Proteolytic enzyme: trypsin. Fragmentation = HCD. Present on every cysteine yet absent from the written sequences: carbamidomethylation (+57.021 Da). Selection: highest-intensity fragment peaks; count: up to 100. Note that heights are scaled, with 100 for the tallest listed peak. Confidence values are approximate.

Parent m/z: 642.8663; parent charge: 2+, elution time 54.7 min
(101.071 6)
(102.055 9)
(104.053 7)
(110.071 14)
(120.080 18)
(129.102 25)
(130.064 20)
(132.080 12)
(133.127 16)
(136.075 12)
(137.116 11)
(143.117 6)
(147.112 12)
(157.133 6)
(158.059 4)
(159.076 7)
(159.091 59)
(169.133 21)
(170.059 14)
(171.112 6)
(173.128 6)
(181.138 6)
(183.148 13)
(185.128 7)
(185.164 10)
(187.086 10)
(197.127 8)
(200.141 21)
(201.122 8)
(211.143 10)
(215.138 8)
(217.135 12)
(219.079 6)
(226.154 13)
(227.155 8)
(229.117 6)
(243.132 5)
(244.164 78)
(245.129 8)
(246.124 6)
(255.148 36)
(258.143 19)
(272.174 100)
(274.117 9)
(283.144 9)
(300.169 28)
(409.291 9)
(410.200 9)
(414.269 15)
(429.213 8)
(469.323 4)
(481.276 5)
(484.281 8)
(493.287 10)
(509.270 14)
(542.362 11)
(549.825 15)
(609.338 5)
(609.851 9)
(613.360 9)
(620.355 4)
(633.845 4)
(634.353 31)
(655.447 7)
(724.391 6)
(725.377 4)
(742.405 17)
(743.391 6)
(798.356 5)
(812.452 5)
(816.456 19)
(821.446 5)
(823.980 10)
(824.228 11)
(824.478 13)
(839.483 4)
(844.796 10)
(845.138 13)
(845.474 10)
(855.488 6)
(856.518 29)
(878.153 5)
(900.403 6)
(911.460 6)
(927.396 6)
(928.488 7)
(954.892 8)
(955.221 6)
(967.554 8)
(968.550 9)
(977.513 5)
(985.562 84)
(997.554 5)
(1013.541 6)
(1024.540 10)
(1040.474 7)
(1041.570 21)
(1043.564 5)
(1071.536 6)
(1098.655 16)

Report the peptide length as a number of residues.
11 residues in total.

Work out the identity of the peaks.
272.174 (a2); 985.562 (y9); 244.164 (y2); 159.091 (immonium W); 634.353 (parent-NH3++); 856.518 (y8); 300.169 (b2); 129.102 (y1-H2O); 1041.570 (b9); 1098.655 (y10); 549.825 (y10++); 414.269 (y4); 183.148 (LP-CO internal); 226.154 (y2-H2O); 147.112 (y1); 542.362 (y5); 211.143 (LP internal); 1024.540 (b9-NH3); 493.287 (y9++); 102.055 (immonium E); 968.550 (y9-H2O iso1); 201.122 (SL internal); 967.554 (y9-H2O); 429.213 (b3); 215.138 (LE-CO internal); 484.281 (y9-H2O++); 928.488 (b8); 655.447 (y6); 911.460 (b8-NH3); 143.117 (GL-CO internal); 171.112 (GL internal); 173.128 (SL-CO internal); 243.132 (LE internal); 839.483 (y8-NH3)

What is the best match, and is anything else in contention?
WLENSLKGLPK (99%)

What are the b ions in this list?
b2, b3, b8 and b9.